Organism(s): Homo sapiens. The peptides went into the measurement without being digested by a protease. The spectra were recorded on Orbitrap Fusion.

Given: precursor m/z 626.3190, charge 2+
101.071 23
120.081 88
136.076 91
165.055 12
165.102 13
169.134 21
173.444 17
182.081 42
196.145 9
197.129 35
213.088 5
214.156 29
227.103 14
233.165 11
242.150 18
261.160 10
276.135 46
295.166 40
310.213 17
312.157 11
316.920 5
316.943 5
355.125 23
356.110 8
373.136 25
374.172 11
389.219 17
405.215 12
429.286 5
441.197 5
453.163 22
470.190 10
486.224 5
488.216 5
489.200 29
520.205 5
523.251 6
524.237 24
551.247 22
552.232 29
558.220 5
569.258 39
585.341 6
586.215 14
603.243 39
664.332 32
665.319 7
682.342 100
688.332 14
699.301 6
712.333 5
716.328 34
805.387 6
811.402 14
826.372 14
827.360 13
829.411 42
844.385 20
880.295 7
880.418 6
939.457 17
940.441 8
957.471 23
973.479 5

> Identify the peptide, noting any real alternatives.
QEDPVLFQLY (confident)

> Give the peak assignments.
101.071 (a1); 120.081 (imm. F); 136.076 (imm. Y); 169.134 (int(PV-CO)); 182.081 (y1); 197.129 (int(PV)); 213.088 (int(DP)); 214.156 (int(QL-CO)); 233.165 (int(LF-CO)); 242.150 (int(QL)); 261.160 (int(LF)); 276.135 (int(FQ)); 295.166 (y2); 310.213 (int(PVL)); 312.157 (int(DPV)); 355.125 (b3-H2O); 356.110 (b3-NH3); 373.136 (b3); 389.219 (int(LFQ)); 405.215 (y3-H2O); 441.197 (int(EDPV)); 453.163 (b4-NH3); 470.190 (b4); 551.247 (b5-H2O); 552.232 (b5-NH3); 569.258 (b5); 585.341 (int(PVLFQ)); 664.332 (b6-H2O); 665.319 (b6-NH3); 682.342 (b6); 811.402 (b7-H2O); 829.411 (b7); 939.457 (b8-H2O); 940.441 (b8-NH3); 957.471 (b8)

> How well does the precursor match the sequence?
Compared with the calculated m/z (626.3164), the error amounts to +4.1 ppm.

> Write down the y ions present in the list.
y1 and y2.

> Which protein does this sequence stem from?
General transcription factor IIH subunit 1 (GTF2H1, P32780), residues 119 to 128.

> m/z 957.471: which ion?
That's b8 at m/z 957.471, in other words the first 8 residues (QEDPVLFQ), charge 1+.